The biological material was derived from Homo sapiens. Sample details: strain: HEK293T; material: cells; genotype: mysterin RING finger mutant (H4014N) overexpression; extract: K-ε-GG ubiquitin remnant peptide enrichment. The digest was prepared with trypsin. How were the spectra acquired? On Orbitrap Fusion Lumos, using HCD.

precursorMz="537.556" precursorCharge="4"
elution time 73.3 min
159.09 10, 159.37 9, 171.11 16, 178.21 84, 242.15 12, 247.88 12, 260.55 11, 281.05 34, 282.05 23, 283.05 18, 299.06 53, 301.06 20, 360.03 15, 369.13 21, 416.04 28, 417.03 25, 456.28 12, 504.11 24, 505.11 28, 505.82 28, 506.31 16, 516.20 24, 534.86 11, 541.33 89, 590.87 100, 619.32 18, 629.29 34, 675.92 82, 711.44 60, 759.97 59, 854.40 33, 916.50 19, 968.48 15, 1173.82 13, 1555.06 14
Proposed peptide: AHC(+57.02)FLPAGIVAVLK(+114.04)QRPR (0.99)
PTMs: carbamidomethylation on C3 and a diglycine remnant of ubiquitin on K14 | Molecular formula: C96H159N31O23S | Bonds covered: 10 of 17 | Protein: Protein ecdysoneless homolog (ECD, O95905) | Protein's organism: Homo sapiens | Precursor neutral mass: 2146.195 Da
Peak annotations: 456.28: y6^2+; 505.82: y7^2+ +V; 541.33: y8^2+ +A; 590.87: y9^2+ +V; 675.92: y11^2+ +GI; 711.44: y12^2+ +A; 759.97: y13^2+ +P; 369.13: b3 +AHC(+57.02); 516.20: b4 +F; 629.29: b5 +L; 854.40: b8 +PAG; 171.11: internal GI; 242.15: internal AGI